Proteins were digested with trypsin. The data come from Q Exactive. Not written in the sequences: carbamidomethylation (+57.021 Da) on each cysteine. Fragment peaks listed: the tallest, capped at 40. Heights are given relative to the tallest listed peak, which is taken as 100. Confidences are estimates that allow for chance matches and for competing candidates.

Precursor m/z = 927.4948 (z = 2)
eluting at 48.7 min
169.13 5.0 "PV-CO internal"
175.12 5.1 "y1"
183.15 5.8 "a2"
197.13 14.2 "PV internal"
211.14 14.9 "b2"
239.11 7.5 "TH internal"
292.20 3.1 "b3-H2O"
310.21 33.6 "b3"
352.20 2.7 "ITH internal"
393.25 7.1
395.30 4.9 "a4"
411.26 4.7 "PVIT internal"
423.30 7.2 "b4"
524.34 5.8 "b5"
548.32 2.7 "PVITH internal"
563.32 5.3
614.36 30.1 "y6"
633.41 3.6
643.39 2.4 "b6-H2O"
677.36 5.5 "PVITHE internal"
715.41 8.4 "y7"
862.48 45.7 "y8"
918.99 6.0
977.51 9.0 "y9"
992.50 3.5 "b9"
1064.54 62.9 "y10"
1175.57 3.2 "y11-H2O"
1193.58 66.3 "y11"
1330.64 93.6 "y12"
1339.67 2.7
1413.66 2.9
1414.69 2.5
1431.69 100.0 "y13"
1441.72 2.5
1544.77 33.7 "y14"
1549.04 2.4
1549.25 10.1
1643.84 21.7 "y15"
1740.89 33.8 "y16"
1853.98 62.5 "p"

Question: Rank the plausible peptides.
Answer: IPVITHESDFTPGLATR
Estimated confidence: 99%
Also possible: -